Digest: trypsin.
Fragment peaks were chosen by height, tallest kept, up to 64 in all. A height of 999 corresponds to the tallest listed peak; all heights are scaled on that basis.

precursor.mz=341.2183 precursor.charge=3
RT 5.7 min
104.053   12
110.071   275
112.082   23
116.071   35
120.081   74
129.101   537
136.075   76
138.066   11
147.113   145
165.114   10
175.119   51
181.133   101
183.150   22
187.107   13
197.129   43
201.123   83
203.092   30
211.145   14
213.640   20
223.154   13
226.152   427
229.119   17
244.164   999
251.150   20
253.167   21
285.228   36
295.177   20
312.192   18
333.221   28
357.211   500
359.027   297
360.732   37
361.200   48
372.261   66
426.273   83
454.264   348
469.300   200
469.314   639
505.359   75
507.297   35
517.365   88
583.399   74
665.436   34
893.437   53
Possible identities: {"KDIPVPKPK": "possible, 50%", "KDLPVPKPK": "possible, 50%"}
I/L variants: identical fragment masses.
Interpreted peaks (first sequence):
y1-H2O+	129.101
y1+	147.113
internal IP-CO	183.150
internal PV	197.129
internal DI-CO	201.123
internal IP	211.145
internal DI	229.119
y2+	244.164
y6++	333.221
b3+	357.211
y3+	372.261
a4+	426.273
b4+	454.264
y4+	469.314
y6+	665.436